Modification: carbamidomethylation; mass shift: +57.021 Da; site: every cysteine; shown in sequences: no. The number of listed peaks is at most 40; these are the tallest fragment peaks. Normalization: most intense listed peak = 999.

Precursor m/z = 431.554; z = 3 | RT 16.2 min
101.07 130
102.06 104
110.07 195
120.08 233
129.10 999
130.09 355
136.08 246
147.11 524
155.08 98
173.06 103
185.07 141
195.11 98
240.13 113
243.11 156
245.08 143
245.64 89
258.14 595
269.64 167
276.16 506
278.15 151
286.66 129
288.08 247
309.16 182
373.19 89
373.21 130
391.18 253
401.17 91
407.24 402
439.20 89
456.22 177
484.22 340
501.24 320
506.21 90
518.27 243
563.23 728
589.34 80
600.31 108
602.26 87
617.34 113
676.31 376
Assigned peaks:
  147.11 y1 +K
  276.16 y2 +E
  391.18 y3 +D
  506.21 y4 +D
  563.23 y5 +G
  676.31 y6 +L
  518.27 b4
  617.34 b5 +V
  129.10 y1-H2O
  130.09 y1-NH3
  258.14 y2-H2O
  373.19 b3-NH3
  501.24 b4-NH3
  600.31 b5-NH3
  589.34 a5
  173.06 int. GD
  243.11 int. NQ
  245.08 int. DE
  288.08 int. GDD
  401.17 int. LGDD
  101.07 imm. Q
  102.06 imm. E
  120.08 imm. F
ID: KFNQVLGDDEK (prob. 99%)
Modifications: none; Molecular formula: C56H89N15O20; Theoretical neutral mass: 1291.6408 Da; Backbone bonds with an ion: 7 of 10; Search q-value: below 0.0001; Source protein: Sister chromatid cohesion protein PDS5 homolog A (Pds5a, Q6A026); Taxon: Mus musculus

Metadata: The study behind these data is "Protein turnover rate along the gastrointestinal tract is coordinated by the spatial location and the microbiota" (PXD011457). Sample organism: Mus musculus. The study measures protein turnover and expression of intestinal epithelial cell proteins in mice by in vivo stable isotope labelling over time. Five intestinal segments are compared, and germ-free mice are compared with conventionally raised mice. Experimental condition: fraction: SAX fraction pH 3. The proteins underwent trypsin digestion. MS/MS fragmentation: HCD.